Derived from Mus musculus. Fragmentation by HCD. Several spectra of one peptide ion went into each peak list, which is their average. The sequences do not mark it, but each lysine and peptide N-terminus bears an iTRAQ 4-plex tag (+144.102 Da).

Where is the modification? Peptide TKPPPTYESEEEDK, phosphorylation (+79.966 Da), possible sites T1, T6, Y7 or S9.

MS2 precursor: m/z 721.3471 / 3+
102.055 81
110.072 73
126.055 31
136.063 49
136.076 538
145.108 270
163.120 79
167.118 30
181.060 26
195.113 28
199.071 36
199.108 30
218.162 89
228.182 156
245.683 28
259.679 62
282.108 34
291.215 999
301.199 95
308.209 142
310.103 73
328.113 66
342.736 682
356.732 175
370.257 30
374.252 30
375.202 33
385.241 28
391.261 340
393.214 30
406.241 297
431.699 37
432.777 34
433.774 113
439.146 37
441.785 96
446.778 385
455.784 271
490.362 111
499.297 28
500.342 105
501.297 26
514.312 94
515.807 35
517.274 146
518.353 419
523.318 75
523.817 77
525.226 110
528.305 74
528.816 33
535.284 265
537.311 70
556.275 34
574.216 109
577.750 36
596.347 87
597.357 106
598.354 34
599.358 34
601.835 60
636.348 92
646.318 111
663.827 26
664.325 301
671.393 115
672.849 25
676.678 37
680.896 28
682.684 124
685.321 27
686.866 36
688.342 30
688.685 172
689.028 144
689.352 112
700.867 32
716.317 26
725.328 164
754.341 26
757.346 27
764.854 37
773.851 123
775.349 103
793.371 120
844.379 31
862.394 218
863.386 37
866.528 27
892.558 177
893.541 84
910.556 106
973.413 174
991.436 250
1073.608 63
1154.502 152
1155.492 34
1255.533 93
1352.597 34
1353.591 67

Modification site S9, peptide TKPPPTYES[+79.9663]EEEDK. The site that agrees with b(7)++ at 537.311, b(8)++ at 601.835 and b(7) at 1073.608 is S9 and not Y7. The modification must be on S9, not on T6, to fit b(6)++ at 455.784, b(7)++ at 537.311 and b(6) at 910.556. Evidence: b(4)++ at 356.732, b(6)++ at 455.784 and b(2) at 518.353. Fits S9. Does not fit T1.

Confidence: 0.99
Annotation:
102.055: imm E
136.076: imm Y
145.108: intact tag
195.113: y(2)-NH3++
199.108: int PT
218.162: a(1)
259.679: b(2)++
291.215: y(1)
308.209: b(3)++
356.732: b(4)++
370.257: int KP
393.214: int PPPT
406.241: y(2)
431.699: y(6)-H3PO4++
446.778: b(6)-H2O++
455.784: b(6)++
490.362: a(2)
500.342: b(2)-H2O
517.274: y(3)-H2O
518.353: b(2)
528.305: b(7)-H2O++
535.284: y(3)
537.311: b(7)++
556.275: int PPPTY
577.750: y(8)-H3PO4++
601.835: b(8)++
636.348: b(9)-H3PO4++
646.318: y(4)-H2O
664.325: y(4)
685.321: b(9)++
688.685: prec-H3PO4+++
689.028: prec-H3PO4+++ isotope
689.352: prec-H3PO4+++ 2nd isotope
700.867: b(10)-H3PO4++
725.328: y(11)-H3PO4++
773.851: y(12)-H3PO4++
775.349: y(5)-H2O
793.371: y(5)
862.394: y(6)-H3PO4
863.386: y(6)-H3PO4 isotope
892.558: b(6)-H2O
893.541: b(6)-NH3
910.556: b(6)
991.436: y(7)-H3PO4
1073.608: b(7)
1154.502: y(8)-H3PO4
1155.492: y(8)-H3PO4 isotope
1255.533: y(9)-H3PO4